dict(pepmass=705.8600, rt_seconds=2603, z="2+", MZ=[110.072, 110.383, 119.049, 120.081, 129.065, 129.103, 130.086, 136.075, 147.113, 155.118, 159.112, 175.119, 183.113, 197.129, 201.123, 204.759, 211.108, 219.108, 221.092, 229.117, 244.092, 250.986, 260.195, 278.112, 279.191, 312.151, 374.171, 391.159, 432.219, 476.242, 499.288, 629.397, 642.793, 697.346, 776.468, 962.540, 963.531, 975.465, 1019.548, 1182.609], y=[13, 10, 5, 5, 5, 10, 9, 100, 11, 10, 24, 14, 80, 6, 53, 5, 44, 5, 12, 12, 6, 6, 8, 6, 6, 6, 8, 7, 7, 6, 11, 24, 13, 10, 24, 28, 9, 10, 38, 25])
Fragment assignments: 136.075 imm(Y) | 201.123 a2 | 211.108 b2-H2O | 1019.548 y9 | 962.540 y8 | 1182.609 y10 | 776.468 y6 | 629.397 y5 | 221.092 int(YG) | 229.117 b2 | 499.288 y4-NH3 | 147.113 y1 | 129.103 y1-H2O | 697.346 prec-NH3²⁺ | 130.086 y1-NH3 | 260.195 y2 | 374.171 b3-H2O | 391.159 int(GGEF) | 278.112 int(YGG) | 244.092 int(GGE) | 120.081 imm(F)
Proposed peptide: (ac)-SVYGGEFIQQLK
Reliability: very likely, 90%
Formula: C65H99N15O20
Precursor error: -9.7 ppm
Explained intensity: 65%
Source protein: Regulation of nuclear pre-mRNA domain-containing protein 1B (RPRD1B, Q9NQG5)
Location: 115-126
Protein's organism: Homo sapiens
Neutral mass: 1409.705 Da

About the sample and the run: The sample was prepared from Homo sapiens. Protein cleavage by trypsin. Note that fragmentation was by HCD.